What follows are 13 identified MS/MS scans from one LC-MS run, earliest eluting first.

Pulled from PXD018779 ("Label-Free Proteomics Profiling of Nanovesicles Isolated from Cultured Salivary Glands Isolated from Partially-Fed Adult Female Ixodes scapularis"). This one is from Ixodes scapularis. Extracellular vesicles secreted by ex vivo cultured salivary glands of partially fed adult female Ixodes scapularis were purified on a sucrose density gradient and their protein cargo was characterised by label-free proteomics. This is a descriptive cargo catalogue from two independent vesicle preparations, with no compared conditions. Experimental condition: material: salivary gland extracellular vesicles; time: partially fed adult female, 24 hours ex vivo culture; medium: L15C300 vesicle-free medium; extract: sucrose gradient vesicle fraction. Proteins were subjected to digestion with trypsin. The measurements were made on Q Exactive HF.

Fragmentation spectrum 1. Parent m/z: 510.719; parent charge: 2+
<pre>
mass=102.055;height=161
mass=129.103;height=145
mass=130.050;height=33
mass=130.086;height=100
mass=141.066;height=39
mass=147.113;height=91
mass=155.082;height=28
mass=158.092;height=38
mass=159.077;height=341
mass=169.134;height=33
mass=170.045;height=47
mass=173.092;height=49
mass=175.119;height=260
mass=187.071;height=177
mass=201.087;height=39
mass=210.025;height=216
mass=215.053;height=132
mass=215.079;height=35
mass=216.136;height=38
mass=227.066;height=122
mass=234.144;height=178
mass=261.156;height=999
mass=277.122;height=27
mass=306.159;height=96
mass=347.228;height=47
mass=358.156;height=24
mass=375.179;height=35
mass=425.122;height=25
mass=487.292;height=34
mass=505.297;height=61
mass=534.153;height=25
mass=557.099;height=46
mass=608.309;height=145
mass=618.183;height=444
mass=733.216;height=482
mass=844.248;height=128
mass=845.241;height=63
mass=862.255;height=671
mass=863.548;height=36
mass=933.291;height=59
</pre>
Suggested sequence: [-17.0265]-QDGECGTLSK
Estimated confidence: 0.90
Competing matches: none found
Measured neutral mass: 1019.423 Da
Labelled peaks: 102.055 -> Imm-E | 129.103 -> y1-H2O | 130.086 -> y1-NH3 | 147.113 -> y1 | 216.136 -> y2-H2O | 227.066 -> b2 | 234.144 -> y2 | 347.228 -> y3 | 487.292 -> y5-H2O | 505.297 -> y5 | 608.309 -> y6

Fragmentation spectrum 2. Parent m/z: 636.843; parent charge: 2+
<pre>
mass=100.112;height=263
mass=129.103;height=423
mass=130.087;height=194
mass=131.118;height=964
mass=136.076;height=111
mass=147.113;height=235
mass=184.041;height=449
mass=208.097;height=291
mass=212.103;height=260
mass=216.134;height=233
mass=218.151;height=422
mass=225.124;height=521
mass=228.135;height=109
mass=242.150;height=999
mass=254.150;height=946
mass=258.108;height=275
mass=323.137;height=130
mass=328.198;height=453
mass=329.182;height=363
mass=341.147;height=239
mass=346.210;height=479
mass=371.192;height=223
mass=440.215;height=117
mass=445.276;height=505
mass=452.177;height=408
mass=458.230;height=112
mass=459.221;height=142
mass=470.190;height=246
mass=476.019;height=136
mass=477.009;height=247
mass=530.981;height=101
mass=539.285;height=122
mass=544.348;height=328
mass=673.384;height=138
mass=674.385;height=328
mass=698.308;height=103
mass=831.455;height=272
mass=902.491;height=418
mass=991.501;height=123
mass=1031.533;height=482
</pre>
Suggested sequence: IQEAGTEVVQAK
Estimated confidence: 0.99
Competing matches: none found
Chemical formula: C54H93N15O20 | Backbone bonds with an ion: 9 of 11 | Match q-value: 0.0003 | Measured neutral mass: 1271.671 Da | Residues the ladder does not order: I1-Q2, G5-T6
Labelled peaks: 129.103 -> y1-H2O | 130.087 -> y1-NH3 | 147.113 -> y1 | 218.151 -> y2 | 225.124 -> b2-NH3 | 228.135 -> VQ internal | 242.150 -> b2 | 258.108 -> QE internal | 328.198 -> y3-H2O | 329.182 -> y3-NH3 | 346.210 -> y3 | 371.192 -> b3 | 445.276 -> y4 | 544.348 -> y5 | 673.384 -> y6 | 831.455 -> y8 | 902.491 -> y9 | 1031.533 -> y10

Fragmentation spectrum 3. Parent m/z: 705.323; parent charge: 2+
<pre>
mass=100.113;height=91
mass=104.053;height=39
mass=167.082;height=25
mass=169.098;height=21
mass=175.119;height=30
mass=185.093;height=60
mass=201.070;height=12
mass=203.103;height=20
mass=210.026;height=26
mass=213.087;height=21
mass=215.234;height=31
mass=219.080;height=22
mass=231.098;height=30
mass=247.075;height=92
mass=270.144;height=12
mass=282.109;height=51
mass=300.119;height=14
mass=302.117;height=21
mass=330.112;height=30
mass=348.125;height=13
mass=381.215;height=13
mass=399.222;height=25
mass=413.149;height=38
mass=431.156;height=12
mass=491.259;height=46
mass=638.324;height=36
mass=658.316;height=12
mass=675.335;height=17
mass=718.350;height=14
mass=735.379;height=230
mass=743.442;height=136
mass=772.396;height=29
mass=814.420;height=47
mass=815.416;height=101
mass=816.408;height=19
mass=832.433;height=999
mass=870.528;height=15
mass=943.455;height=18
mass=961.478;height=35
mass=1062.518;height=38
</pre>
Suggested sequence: MDTTEPPFSQTR
Estimated confidence: 0.99
Competing matches: none found
Chemical formula: C59H92N16O22S | Backbone bonds with an ion: 8 of 11 | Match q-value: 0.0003 | Measured neutral mass: 1408.631 Da | Residues the ladder does not order: M1-D2, S9-T11
Labelled peaks: 104.053 -> Imm-M | 175.119 -> y1 | 185.093 -> TT-H2O internal | 203.103 -> TT internal | 213.087 -> TE-H2O internal | 219.080 -> a2 | 231.098 -> TE internal | 247.075 -> b2 | 330.112 -> b3-H2O | 348.125 -> b3 | 431.156 -> b4-H2O | 491.259 -> y4 | 638.324 -> y5 | 658.316 -> PPFSQT internal | 718.350 -> y6-NH3 | 735.379 -> y6 | 814.420 -> y7-H2O | 815.416 -> y7-NH3 | 832.433 -> y7 | 943.455 -> y8-H2O | 961.478 -> y8 | 1062.518 -> y9

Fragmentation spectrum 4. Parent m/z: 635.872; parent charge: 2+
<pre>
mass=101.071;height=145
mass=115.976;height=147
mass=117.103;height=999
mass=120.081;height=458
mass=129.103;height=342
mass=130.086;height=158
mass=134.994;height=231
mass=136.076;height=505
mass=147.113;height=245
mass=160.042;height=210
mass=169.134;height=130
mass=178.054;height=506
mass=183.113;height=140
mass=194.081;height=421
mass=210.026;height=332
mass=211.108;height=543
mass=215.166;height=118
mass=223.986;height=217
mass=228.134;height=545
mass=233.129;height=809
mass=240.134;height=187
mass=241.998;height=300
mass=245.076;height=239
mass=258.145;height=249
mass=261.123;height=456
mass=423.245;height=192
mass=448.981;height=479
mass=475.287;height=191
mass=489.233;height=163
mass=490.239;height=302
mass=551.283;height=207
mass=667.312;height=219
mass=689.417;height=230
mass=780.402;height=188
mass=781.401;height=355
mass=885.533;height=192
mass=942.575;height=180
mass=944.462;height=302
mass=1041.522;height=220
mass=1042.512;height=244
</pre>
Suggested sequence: VGTAGPVTLGGLTK
Estimated confidence: 0.90
Competing matches: none found
Chemical formula: C56H99N15O18 | Backbone bonds with an ion: 6 of 13 | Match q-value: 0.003 | Measured neutral mass: 1269.729 Da | Residues the ladder does not order: V1-T3, P6-V7, T8-L9, G10-T13
Labelled peaks: 129.103 -> a2 | 130.086 -> y1-NH3 | 147.113 -> y1 | 240.134 -> b3-H2O | 258.145 -> b3 | 475.287 -> y5 | 689.417 -> y7 | 885.533 -> y9 | 942.575 -> y10

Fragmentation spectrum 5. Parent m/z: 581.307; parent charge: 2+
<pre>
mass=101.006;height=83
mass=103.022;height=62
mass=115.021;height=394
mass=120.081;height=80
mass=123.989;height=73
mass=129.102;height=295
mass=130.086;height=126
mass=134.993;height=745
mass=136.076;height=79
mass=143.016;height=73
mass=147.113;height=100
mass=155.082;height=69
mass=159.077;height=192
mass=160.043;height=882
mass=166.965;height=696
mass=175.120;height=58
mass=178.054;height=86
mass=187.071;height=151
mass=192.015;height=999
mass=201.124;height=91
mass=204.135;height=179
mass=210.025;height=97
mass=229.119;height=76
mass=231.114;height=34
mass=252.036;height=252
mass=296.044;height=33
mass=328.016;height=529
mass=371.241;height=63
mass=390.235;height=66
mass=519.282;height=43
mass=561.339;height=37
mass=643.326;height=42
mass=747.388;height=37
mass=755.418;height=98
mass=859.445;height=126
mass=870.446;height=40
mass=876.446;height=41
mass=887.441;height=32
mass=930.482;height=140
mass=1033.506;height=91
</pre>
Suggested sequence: [Gln->pyro-Glu]-QFVERPFAGK
Estimated confidence: 0.90
Competing matches: none found
Chemical formula: C55H80N14O14 | Backbone bonds with an ion: 4 of 9 | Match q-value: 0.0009 | Measured neutral mass: 1160.599 Da | Residues the ladder does not order: Q1-R5, P6-F7
Labelled peaks: 120.081 -> Imm-F | 129.102 -> y1-H2O | 130.086 -> y1-NH3 | 147.113 -> y1 | 204.135 -> y2 | 231.114 -> a2 | 643.326 -> b5 | 859.445 -> a7 | 887.441 -> b7
Likely interfering peptide: KYSQGNVSAVGVTYDGHTALTR [z=4] - 175.120 -> y1 | 561.339 -> y5 | 755.418 -> y7 | 870.446 -> y8 | 1033.506 -> y9

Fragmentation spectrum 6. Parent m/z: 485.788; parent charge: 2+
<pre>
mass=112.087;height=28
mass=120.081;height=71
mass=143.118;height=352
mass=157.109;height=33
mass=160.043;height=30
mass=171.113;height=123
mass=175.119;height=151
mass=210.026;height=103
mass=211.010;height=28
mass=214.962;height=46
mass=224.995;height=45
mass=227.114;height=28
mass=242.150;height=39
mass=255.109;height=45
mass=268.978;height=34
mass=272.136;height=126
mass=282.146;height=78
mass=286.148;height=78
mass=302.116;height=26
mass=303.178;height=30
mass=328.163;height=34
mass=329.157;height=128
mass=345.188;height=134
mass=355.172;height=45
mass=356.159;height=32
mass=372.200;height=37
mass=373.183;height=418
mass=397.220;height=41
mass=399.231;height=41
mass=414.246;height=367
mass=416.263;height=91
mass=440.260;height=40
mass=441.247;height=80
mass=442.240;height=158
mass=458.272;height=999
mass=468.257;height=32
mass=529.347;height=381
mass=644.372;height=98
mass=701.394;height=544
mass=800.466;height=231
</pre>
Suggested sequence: GLVGDIIQR
Estimated confidence: 0.99
Competing matches: none found
Chemical formula: C42H75N13O13 | Backbone bonds with an ion: 7 of 8 | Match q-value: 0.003 | Measured neutral mass: 969.561 Da | Residues the ladder does not order: G1-L2
Labelled peaks: 112.087 -> Imm-R-NH3 | 143.118 -> a2 | 157.109 -> y1-H2O | 171.113 -> b2 | 175.119 -> y1 | 303.178 -> y2 | 399.231 -> y3-NH3 | 416.263 -> y3 | 529.347 -> y4 | 644.372 -> y5 | 701.394 -> y6 | 800.466 -> y7

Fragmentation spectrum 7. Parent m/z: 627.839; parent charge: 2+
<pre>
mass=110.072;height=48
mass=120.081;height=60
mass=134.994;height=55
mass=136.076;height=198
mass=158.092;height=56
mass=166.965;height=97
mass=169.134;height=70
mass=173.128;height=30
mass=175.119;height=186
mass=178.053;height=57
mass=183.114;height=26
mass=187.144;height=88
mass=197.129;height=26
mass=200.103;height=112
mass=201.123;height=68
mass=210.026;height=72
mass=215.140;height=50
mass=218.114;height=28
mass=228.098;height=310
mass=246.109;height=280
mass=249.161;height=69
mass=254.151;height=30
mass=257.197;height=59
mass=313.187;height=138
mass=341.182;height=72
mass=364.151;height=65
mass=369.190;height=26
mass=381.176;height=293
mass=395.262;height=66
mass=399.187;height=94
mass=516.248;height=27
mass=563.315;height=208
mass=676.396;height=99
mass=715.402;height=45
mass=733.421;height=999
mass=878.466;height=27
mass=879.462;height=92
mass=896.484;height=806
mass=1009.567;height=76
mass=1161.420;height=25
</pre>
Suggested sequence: SGTLYGLSSTLR
Estimated confidence: 0.99
Competing matches: none found
Chemical formula: C54H91N15O19 | Backbone bonds with an ion: 6 of 11 | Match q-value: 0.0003 | Measured neutral mass: 1253.663 Da | Residues the ladder does not order: S1-T3, S8-L11
Labelled peaks: 136.076 -> Imm-Y | 158.092 -> y1-NH3 | 173.128 -> LS-CO internal | 175.119 -> y1 | 183.114 -> LS-H2O internal | 187.144 -> TL-CO internal | 197.129 -> TL-H2O internal | 201.123 -> LS internal | 215.140 -> TL internal | 218.114 -> a3 | 228.098 -> b3-H2O | 246.109 -> b3 | 341.182 -> b4-H2O | 563.315 -> y5 | 676.396 -> y6 | 733.421 -> y7 | 878.466 -> y8-H2O | 879.462 -> y8-NH3 | 896.484 -> y8 | 1009.567 -> y9

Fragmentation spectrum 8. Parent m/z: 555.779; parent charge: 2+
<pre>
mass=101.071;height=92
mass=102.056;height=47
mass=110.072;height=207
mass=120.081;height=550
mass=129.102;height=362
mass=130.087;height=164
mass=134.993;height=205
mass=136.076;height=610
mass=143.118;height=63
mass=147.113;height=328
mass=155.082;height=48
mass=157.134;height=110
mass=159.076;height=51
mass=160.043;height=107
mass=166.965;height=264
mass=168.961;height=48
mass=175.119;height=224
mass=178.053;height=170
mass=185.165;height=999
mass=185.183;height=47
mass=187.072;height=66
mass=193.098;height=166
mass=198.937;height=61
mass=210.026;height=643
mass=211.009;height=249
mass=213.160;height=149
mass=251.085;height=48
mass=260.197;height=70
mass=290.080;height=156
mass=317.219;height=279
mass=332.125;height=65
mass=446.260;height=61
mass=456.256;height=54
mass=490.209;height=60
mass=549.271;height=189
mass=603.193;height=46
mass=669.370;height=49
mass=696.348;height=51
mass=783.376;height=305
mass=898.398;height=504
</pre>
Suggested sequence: VLDSFCEGLK
Estimated confidence: 0.90
Competing matches: none found
Measured neutral mass: 1109.543 Da
Labelled peaks: 102.056 -> Imm-E | 120.081 -> Imm-F | 129.102 -> y1-H2O | 130.087 -> y1-NH3 | 147.113 -> y1 | 159.076 -> EG-CO internal | 185.165 -> a2 | 187.072 -> EG internal | 213.160 -> b2 | 251.085 -> FC internal | 260.197 -> y2 | 290.080 -> CEG internal | 317.219 -> y3 | 446.260 -> y4 | 549.271 -> y5 | 783.376 -> y7 | 898.398 -> y8

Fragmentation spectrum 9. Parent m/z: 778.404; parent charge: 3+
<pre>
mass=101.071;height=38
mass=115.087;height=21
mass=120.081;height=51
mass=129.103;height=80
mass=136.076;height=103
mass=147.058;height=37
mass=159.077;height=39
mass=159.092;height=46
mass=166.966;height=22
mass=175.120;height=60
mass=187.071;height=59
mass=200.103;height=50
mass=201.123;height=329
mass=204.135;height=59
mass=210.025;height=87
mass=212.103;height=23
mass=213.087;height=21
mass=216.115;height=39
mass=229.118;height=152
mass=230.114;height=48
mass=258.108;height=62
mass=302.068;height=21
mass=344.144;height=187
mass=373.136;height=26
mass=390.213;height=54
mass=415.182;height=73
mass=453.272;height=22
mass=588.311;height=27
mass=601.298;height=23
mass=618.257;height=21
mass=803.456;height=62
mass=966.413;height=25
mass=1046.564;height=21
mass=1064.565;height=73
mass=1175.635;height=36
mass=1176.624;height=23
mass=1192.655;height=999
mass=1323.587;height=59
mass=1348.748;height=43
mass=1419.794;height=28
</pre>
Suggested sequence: DLDAAAQTQAGVPPRPQINWGK
Estimated confidence: 0.90
Competing matches: none found
Chemical formula: C102H161N31O32 | Backbone bonds with an ion: 8 of 21 | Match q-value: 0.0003 | Measured neutral mass: 2332.190 Da | Residues the ladder does not order: D1-L2, A5-Q9, G11-V12, P13-N19, G21-K22
Labelled peaks: 101.071 -> Imm-Q | 129.103 -> y1-H2O | 159.077 -> DA-CO internal | 159.092 -> Imm-W | 187.071 -> DA internal | 200.103 -> AQ internal | 201.123 -> a2 | 204.135 -> y2 | 212.103 -> QT-H2O internal | 229.118 -> b2 | 230.114 -> QT internal | 258.108 -> DAA internal | 344.144 -> b3 | 390.213 -> y3 | 415.182 -> b4 | 1175.635 -> y10-NH3 | 1192.655 -> y10 | 1348.748 -> y12 | 1419.794 -> y13

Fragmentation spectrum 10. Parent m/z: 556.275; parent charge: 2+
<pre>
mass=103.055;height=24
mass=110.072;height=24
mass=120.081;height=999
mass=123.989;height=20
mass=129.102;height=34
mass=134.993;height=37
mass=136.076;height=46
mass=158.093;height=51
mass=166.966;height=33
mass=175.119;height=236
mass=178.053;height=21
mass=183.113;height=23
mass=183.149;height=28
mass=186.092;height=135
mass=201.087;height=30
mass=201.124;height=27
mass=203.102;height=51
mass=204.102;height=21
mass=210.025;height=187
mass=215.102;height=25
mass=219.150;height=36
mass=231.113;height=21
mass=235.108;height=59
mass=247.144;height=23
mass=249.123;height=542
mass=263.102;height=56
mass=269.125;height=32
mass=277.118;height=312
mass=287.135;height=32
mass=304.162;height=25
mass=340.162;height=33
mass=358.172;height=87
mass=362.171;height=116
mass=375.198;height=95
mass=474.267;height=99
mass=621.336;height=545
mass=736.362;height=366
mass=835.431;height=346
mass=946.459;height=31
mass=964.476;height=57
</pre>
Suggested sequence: FEVDFVAER
Estimated confidence: 0.99
Competing matches: none found
Chemical formula: C51H74N12O16 | Backbone bonds with an ion: 8 of 8 | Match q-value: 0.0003 | Measured neutral mass: 1110.535 Da | Residues the ladder does not order: none
Labelled peaks: 120.081 -> Imm-F | 158.093 -> y1-NH3 | 175.119 -> y1 | 201.087 -> AE internal | 215.102 -> VD internal | 219.150 -> FV-CO internal | 235.108 -> DF-CO internal | 247.144 -> FV internal | 249.123 -> a2 | 263.102 -> DF internal | 277.118 -> b2 | 287.135 -> y2-NH3 | 304.162 -> y2 | 362.171 -> VDF internal | 375.198 -> y3 | 474.267 -> y4 | 621.336 -> y5 | 736.362 -> y6 | 835.431 -> y7 | 946.459 -> y8-H2O | 964.476 -> y8

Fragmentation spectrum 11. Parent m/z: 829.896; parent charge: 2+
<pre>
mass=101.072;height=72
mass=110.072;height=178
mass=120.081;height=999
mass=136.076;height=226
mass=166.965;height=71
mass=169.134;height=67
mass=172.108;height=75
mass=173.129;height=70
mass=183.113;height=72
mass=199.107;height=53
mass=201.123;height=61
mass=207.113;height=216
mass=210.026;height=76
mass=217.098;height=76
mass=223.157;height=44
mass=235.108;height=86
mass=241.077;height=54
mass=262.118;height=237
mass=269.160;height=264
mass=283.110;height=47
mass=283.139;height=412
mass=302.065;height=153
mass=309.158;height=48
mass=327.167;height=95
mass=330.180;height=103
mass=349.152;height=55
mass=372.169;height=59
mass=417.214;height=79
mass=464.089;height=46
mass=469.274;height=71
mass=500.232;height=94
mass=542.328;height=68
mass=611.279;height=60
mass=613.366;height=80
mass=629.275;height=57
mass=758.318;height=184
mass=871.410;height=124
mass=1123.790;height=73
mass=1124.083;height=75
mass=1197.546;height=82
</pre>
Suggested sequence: LSFNPTQLEEQCHI
Estimated confidence: 0.90
Competing matches: none found
Measured neutral mass: 1657.777 Da
Labelled peaks: 101.072 -> Imm-Q | 110.072 -> Imm-H | 120.081 -> Imm-F | 173.129 -> a2 | 183.113 -> b2-H2O | 199.107 -> PT internal | 201.123 -> b2 | 207.113 -> SF-CO internal | 217.098 -> SF-H2O internal | 235.108 -> SF internal | 241.077 -> CH internal | 262.118 -> FN internal | 269.160 -> y2 | 309.158 -> PTQ-H2O internal | 327.167 -> PTQ internal | 330.180 -> b3-H2O | 349.152 -> SFN internal | 372.169 -> y3 | 500.232 -> y4 | 629.275 -> y5 | 758.318 -> y6 | 871.410 -> y7 | 1197.546 -> y10

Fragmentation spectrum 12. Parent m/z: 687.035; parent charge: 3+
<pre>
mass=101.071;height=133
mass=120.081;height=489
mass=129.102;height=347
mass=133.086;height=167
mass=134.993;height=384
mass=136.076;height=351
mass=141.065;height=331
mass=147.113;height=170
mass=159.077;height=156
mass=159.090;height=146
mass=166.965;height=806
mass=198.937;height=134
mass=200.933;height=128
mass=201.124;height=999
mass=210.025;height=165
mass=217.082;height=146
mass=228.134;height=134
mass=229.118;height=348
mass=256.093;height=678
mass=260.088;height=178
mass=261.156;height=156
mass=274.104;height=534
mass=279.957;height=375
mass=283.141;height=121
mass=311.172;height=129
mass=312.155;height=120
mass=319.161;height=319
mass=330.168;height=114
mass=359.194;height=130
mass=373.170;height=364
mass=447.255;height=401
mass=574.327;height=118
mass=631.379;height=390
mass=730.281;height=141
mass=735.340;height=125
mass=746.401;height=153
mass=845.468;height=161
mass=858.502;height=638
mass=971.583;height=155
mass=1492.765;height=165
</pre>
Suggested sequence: ASDITDISGDIINLALKGDK
Estimated confidence: 0.90
Competing matches: none found
Chemical formula: C88H151N23O33 | Backbone bonds with an ion: 8 of 19 | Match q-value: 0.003 | Measured neutral mass: 2058.083 Da | Residues the ladder does not order: A1-S2, I4-I11, N13-L14, A15-L16, G18-D19
Labelled peaks: 129.102 -> y1-H2O | 141.065 -> b2-H2O | 147.113 -> y1 | 159.077 -> b2 | 256.093 -> b3-H2O | 260.088 -> SGD internal | 274.104 -> b3 | 312.155 -> DIT-H2O internal | 319.161 -> y3 | 330.168 -> DIT internal | 373.170 -> DISG internal | 447.255 -> y4 | 631.379 -> y6 | 858.502 -> y8 | 971.583 -> y9

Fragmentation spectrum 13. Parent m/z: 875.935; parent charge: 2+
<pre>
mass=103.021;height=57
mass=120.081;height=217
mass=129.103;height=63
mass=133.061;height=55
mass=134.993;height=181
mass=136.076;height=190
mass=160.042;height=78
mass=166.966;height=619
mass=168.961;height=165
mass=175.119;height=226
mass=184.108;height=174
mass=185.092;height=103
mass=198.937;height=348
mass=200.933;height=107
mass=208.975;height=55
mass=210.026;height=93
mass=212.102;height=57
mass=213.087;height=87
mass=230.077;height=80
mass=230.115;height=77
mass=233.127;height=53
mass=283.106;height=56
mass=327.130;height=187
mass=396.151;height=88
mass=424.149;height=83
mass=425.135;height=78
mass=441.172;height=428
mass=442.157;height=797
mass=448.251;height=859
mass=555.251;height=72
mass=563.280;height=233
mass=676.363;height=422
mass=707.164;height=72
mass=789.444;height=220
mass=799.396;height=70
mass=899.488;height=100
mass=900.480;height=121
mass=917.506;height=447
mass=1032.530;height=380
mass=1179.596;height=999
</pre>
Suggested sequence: QTNDIFDQILDSVSR
Estimated confidence: 0.99
Competing matches: none found
Chemical formula: C74H119N21O28 | Backbone bonds with an ion: 9 of 14 | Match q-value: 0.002 | Measured neutral mass: 1749.855 Da | Residues the ladder does not order: Q1-T2, N3-I5, S12-S14
Labelled peaks: 120.081 -> Imm-F | 175.119 -> y1 | 212.102 -> b2-H2O | 213.087 -> b2-NH3 | 230.077 -> ND internal | 230.115 -> b2 | 327.130 -> b3-NH3 | 441.172 -> b4-H2O | 442.157 -> b4-NH3 | 448.251 -> y4 | 563.280 -> y5 | 676.363 -> y6 | 789.444 -> y7 | 899.488 -> y8-H2O | 900.480 -> y8-NH3 | 917.506 -> y8 | 1032.530 -> y9 | 1179.596 -> y10